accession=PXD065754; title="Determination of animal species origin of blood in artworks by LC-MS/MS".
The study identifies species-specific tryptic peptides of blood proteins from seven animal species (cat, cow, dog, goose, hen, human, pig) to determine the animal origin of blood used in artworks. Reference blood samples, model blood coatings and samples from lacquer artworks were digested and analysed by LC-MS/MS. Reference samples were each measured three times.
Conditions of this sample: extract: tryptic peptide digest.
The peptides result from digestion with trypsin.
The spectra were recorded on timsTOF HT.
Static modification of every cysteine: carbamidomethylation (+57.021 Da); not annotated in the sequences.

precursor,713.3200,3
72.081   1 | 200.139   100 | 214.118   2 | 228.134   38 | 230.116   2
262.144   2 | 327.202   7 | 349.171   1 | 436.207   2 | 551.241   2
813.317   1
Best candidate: NIVNNGHSFNVEFDDSSDK [90%]
Mods: none; Precursor mass error: +1.6 ppm; Share of listed intensity explained: 99%; Bonds covered: 7 of 18
Ion assignments:
  72.081 immonium V
  200.139 a2
  214.118 internal-VN
  228.134 b2
  262.144 y2
  327.202 b3
  349.171 y3
  436.207 y4
  551.241 y5
  813.317 y7